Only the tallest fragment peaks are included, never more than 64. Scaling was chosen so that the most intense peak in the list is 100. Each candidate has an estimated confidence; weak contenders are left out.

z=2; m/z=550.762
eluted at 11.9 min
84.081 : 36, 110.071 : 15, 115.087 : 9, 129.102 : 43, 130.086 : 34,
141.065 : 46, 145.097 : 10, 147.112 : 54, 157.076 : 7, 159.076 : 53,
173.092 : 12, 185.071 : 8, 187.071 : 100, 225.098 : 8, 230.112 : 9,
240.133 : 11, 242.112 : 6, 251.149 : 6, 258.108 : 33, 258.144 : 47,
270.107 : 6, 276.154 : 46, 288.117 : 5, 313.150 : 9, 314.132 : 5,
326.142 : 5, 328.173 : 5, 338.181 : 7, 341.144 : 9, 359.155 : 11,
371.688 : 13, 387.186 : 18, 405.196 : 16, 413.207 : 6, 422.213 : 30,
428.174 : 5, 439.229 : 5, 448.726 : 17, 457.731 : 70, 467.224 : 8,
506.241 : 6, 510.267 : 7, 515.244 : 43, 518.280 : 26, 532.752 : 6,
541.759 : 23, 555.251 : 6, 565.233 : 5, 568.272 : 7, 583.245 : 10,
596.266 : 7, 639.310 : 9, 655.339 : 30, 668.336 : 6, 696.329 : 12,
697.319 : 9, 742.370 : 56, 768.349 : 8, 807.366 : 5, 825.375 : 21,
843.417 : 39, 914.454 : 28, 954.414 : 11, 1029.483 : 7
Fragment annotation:
147.112	y1+ +K
276.154	y2+ +E
405.196	y3+ +E
518.280	y4+ +L
655.339	y5+ +H
328.173	y5++
742.370	y6+ +S
371.688	y6++
843.417	y7+ +T
422.213	y7++
914.454	y8+ +A
457.731	y8++
1029.483	y9+ +D
515.244	y9++
187.071	b2+ +AD
258.108	b3+ +A
359.155	b4+ +T
583.245	b6+ +SH
696.329	b7+ +L
825.375	b8+ +E
954.414	b9+ +E
129.102	y1-H2O+
130.086	y1-NH3+
258.144	y2-H2O+
387.186	y3-H2O+
413.207	y7-H2O++
448.726	y8-H2O++
506.241	y9-H2O++
341.144	b4-H2O+
428.174	b5-H2O+
565.233	b6-H2O+
807.366	b8-H2O+
159.076	a2+
230.112	a3+
555.251	a6+
668.336	a7+
541.759	parent-H2O++
145.097	internal-AT-CO
173.092	internal-AT
225.098	internal-SH
251.149	internal-HL
270.107	internal-DAT-H2O
288.117	internal-DAT
326.142	internal-TSH
338.181	internal-SHL
439.229	internal-TSHL
467.224	internal-SHLE
84.081	Imm-K-NH3
110.071	Imm-H
Candidate peptides:
- ADATSHLEEK (0.99)
Modified residues: none | Calculated monoisotopic mass: 1099.5146 Da | Backbone bonds with an ion: 9 of 9 | Source protein: WD repeat-containing protein 3 (WDR3, Q9UNX4) | Residues: 919-928 | Protein's organism: Homo sapiens | Stretches of unproven order: none

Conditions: The sample was sourced from Homo sapiens. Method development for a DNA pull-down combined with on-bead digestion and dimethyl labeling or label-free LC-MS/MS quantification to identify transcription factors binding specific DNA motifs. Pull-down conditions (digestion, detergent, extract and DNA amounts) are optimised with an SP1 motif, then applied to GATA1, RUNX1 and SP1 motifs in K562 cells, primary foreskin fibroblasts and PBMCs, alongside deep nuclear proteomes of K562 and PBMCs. The sample: strain: K562; treatment: none (nuclear proteome); extract: nuclear extract, FASP digest; method: label-free, SAX fractionation; fraction: SAX pH 8. The fragments were produced by HCD.